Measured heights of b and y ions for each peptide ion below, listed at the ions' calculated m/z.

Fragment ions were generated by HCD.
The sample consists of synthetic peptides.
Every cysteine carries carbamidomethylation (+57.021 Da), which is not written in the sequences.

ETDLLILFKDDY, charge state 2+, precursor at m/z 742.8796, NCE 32
540.230 → 100 = y(4)
687.298 → 98 = y(5)
800.383 → 86 = y(6)
346.124 → 71 = b(3)
913.467 → 63 = y(7)
459.209 → 50 = b(4)
572.293 → 39 = b(5)
1026.551 → 29 = y(8)
182.081 → 18 = y(1)
685.377 → 14 = b(6)
231.098 → 11 = b(2)
1254.662 → 7 = y(10)
297.108 → 7 = y(2)
1139.635 → 4 = y(9)
1303.678 → 4 = b(11)
798.461 → 3 = b(7)

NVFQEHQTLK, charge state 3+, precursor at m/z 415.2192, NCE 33
147.113 → 100 = y(1)
755.405 → 45 = y(6)
626.362 → 38 = y(5)
260.197 → 33 = y(2)
515.769 → 32 = y(8)++
489.303 → 29 = y(4)
361.245 → 24 = y(3)
313.685 → 21 = y(5)++
214.119 → 14 = b(2)
883.463 → 10 = y(7)
442.235 → 9 = y(7)++
378.206 → 5 = y(6)++
361.187 → 3 = b(3)

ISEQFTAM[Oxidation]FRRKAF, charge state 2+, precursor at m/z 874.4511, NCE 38
201.123 → 100 = b(2)
458.225 → 83 = b(4)
521.319 → 70 = y(4)
777.378 → 59 = b(7)
365.218 → 50 = y(3)
330.166 → 39 = b(3)
824.489 → 33 = y(6)
677.421 → 30 = y(5)
791.912 → 23 = b(13)++

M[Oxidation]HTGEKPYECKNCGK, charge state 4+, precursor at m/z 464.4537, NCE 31
578.250 → 100 = y(9)++
385.836 → 76 = y(9)+++
524.238 → 45 = y(13)+++
529.723 → 41 = y(8)++
285.102 → 34 = b(2)
478.208 → 34 = y(4)
364.165 → 33 = y(3)
383.670 → 33 = y(6)++
572.213 → 20 = b(5)
147.113 → 19 = y(1)
569.924 → 17 = y(14)+++
766.333 → 16 = y(6)
570.234 → 13 = b(14)+++
204.134 → 11 = y(2)
490.555 → 11 = y(12)+++

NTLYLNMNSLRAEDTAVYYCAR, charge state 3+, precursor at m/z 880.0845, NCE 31
1155.536 → 100 = y(19)++
1017.462 → 75 = y(17)++
1074.004 → 74 = y(18)++
216.098 → 71 = b(2)
329.182 → 40 = b(3)
175.119 → 36 = y(1)
1212.078 → 31 = y(20)++
960.441 → 29 = y(16)++
894.920 → 23 = y(15)++
569.250 → 22 = y(4)
1003.467 → 21 = y(8)
837.899 → 21 = y(14)++
818.393 → 10 = b(14)++
492.245 → 10 = b(4)

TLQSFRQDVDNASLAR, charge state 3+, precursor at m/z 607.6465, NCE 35
803.900 → 100 = y(14)++
739.871 → 56 = y(13)++
631.352 → 24 = y(6)
746.379 → 18 = y(7)
446.272 → 17 = y(4)
215.139 → 16 = b(2)
175.119 → 13 = y(1)
696.355 → 11 = y(12)++
517.309 → 10 = y(5)
845.448 → 9 = y(8)
860.442 → 5 = y(15)++
359.240 → 5 = y(3)
622.821 → 4 = y(11)++
960.474 → 4 = y(9)
246.156 → 3 = y(2)
731.850 → 3 = b(13)++
343.198 → 3 = b(3)
1088.533 → 3 = y(10)
488.746 → 1 = b(8)++
1190.580 → 1 = b(10)
688.334 → 1 = b(12)++
1075.553 → 1 = b(9)
1304.623 → 1 = b(11)
430.230 → 1 = b(4)

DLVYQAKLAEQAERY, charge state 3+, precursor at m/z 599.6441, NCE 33
229.118 → 100 = b(2)
735.373 → 64 = y(12)++
866.400 → 31 = y(7)
979.484 → 26 = y(8)
784.907 → 25 = y(13)++
328.187 → 24 = b(3)
589.812 → 23 = y(10)++
653.841 → 19 = y(11)++
538.262 → 18 = y(4)
666.321 → 18 = y(5)
795.363 → 17 = y(6)
554.293 → 15 = y(9)++
1178.616 → 10 = y(10)
338.182 → 9 = y(2)
1107.579 → 8 = y(9)
467.225 → 8 = y(3)
182.081 → 3 = y(1)
690.346 → 2 = b(6)
931.525 → 2 = b(8)
818.441 → 1 = b(7)
1002.562 → 1 = b(9)
619.309 → 1 = b(5)
333.664 → 1 = y(5)++
1306.675 → 1 = y(11)
269.635 → 1 = y(4)++
490.246 → 1 = y(8)++
409.724 → 1 = b(7)++

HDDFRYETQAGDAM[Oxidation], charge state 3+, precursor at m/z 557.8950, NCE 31
166.053 → 100 = y(1)
718.297 → 45 = b(12)++
596.755 → 15 = b(9)++
237.090 → 13 = y(2)
753.816 → 12 = b(13)++
632.273 → 11 = b(10)++
660.784 → 7 = b(11)++
253.093 → 6 = b(2)
368.120 → 4 = b(3)
532.725 → 3 = b(8)++
709.282 → 3 = y(7)
710.296 → 2 = y(12)++
352.117 → 2 = y(3)
482.201 → 2 = b(7)++
963.396 → 1 = b(7)
1064.443 → 1 = b(8)
671.290 → 1 = b(5)
409.139 → 1 = y(4)
652.782 → 1 = y(11)++
336.148 → 1 = b(5)++

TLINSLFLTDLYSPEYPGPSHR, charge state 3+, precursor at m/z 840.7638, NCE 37
650.337 → 100 = y(6)
215.139 → 74 = b(2)
1039.496 → 64 = y(9)
813.400 → 37 = y(7)
1126.528 → 36 = y(10)
175.119 → 29 = y(1)
1289.591 → 24 = y(11)
553.284 → 18 = y(5)
325.672 → 12 = y(6)++
496.263 → 9 = y(4)
1618.750 → 8 = y(14)
1517.702 → 7 = y(13)
1402.675 → 7 = y(12)
312.178 → 7 = y(2)
942.443 → 6 = y(8)
328.223 → 6 = b(3)
407.204 → 4 = y(7)++
520.251 → 4 = y(9)++
529.298 → 4 = b(5)
789.451 → 4 = b(7)
399.210 → 4 = y(3)
1731.834 → 3 = y(15)
642.382 → 2 = b(6)
1878.902 → 2 = y(16)
248.635 → 1 = y(4)++

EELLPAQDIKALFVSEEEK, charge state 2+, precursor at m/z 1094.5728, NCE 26
852.446 → 100 = y(15)++
372.177 → 37 = b(3)
908.988 → 16 = y(16)++
485.261 → 12 = b(4)
1703.885 → 12 = y(15)
621.273 → 11 = y(5)
965.530 → 11 = y(17)++
867.409 → 10 = y(7)
259.092 → 8 = b(2)
1292.710 → 8 = y(11)
1051.531 → 7 = y(9)
1179.626 → 5 = y(10)
276.155 → 4 = y(2)
1407.737 → 4 = y(12)
720.341 → 4 = y(6)
980.494 → 4 = y(8)
1321.736 → 3 = b(12)
896.436 → 3 = b(8)
1030.052 → 3 = y(18)++
653.350 → 3 = b(6)
1009.520 → 3 = b(9)
534.241 → 3 = y(4)
781.409 → 3 = b(7)
1021.520 → 2 = b(18)++
405.198 → 2 = y(3)
1567.873 → 2 = b(14)
1208.652 → 1 = b(11)
147.113 → 1 = y(1)
956.999 → 1 = b(17)++
1468.805 → 1 = b(13)

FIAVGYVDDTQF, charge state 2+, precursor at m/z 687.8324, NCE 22
166.086 → 100 = y(1)
651.350 → 57 = b(6)
332.197 → 49 = b(3)
261.160 → 41 = b(2)
750.419 → 38 = b(7)
294.145 → 30 = y(2)
1209.579 → 27 = b(11)
980.472 → 26 = b(9)
724.315 → 25 = y(6)
431.265 → 25 = b(4)
1081.520 → 23 = b(10)
944.400 → 20 = y(8)
865.445 → 11 = b(8)
625.246 → 11 = y(5)
488.287 → 11 = b(5)
1043.468 → 9 = y(9)
1114.505 → 8 = y(10)
395.193 → 8 = y(3)

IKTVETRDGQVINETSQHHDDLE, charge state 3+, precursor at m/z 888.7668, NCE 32
1212.057 → 100 = y(21)++
242.186 → 62 = b(2)
628.257 → 53 = y(5)
614.338 → 40 = b(11)++
564.804 → 39 = b(10)++
1324.540 → 37 = y(11)
1081.454 → 31 = y(9)
148.060 → 28 = y(1)
1161.533 → 28 = y(20)++
765.316 → 27 = y(6)
980.407 → 25 = y(8)
1227.669 → 20 = b(11)
1111.999 → 20 = y(19)++
1128.601 → 20 = b(10)
1047.478 → 19 = y(18)++
343.234 → 18 = b(3)
1210.497 → 17 = y(10)
670.880 → 16 = b(12)++
727.902 → 13 = b(13)++
1340.753 → 13 = b(12)
1437.624 → 11 = y(12)
1019.022 → 9 = b(18)++
541.231 → 9 = y(9)++
662.774 → 9 = y(11)++
261.145 → 9 = y(2)
1087.551 → 8 = b(19)++
792.423 → 8 = b(14)++

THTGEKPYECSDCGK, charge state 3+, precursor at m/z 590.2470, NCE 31
765.814 → 100 = y(13)++
239.114 → 79 = b(2)
1115.413 → 36 = y(9)
715.290 → 24 = y(12)++
364.165 → 23 = y(3)
558.210 → 19 = y(9)++
726.255 → 17 = y(6)
855.297 → 13 = y(7)
622.258 → 12 = y(10)++
340.162 → 10 = b(3)
1018.360 → 8 = y(8)
566.224 → 8 = y(5)
204.134 → 6 = y(2)
703.288 → 5 = b(12)++
526.226 → 4 = b(5)
654.321 → 4 = b(6)
147.113 → 3 = y(1)
457.722 → 3 = b(8)++
479.192 → 3 = y(4)
376.190 → 3 = b(7)++
686.779 → 2 = y(11)++
522.243 → 2 = b(9)++
834.343 → 2 = y(14)++
363.631 → 1 = y(6)++
811.814 → 1 = b(14)++
602.259 → 1 = b(10)++
1243.508 → 1 = y(10)
397.183 → 1 = b(4)
783.303 → 1 = b(13)++
645.775 → 1 = b(11)++
1043.479 → 1 = b(9)
914.437 → 1 = b(8)

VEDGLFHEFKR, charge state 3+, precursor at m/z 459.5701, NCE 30
574.796 → 100 = y(9)++
639.317 → 79 = y(10)++
517.283 → 60 = y(8)++
716.384 → 43 = y(5)
579.325 → 31 = y(4)
175.119 → 29 = y(1)
863.452 → 28 = y(6)
432.230 → 26 = y(6)++
229.118 → 25 = b(2)
358.696 → 24 = y(5)++
450.282 → 16 = y(3)
488.772 → 9 = y(7)++
303.214 → 5 = y(2)
344.145 → 4 = b(3)